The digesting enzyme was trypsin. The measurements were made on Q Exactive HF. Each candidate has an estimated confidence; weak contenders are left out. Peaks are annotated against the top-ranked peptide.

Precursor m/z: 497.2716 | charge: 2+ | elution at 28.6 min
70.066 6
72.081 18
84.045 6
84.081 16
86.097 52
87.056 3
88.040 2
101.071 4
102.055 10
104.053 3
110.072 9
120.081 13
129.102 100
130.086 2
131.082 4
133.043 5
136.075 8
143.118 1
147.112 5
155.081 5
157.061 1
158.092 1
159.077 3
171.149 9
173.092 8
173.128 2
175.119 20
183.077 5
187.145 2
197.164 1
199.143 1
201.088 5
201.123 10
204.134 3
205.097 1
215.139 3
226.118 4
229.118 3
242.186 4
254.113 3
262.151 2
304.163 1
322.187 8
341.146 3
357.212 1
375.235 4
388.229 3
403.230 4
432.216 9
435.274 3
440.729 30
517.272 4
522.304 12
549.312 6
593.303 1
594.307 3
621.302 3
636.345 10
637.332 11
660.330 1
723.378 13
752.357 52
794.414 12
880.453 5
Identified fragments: 175.12 (y1), 322.19 (y2), 435.27 (y3), 522.30 (y4), 637.33 (y5), 752.36 (y6), 242.19 (b2), 357.21 (b3), 158.09 (y1-17), 84.08 (imm K-17), 86.10 (imm L/I), 88.04 (imm D), 120.08 (imm F)
Candidates, best first:
1. KLDDSLFR (0.99)
Mods: none
Formula: C44H72N12O14
Precursor error: -0.5 ppm
Backbone bonds with an ion: 6 of 7
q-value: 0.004
Order not fixed by the main ion series: K1-L2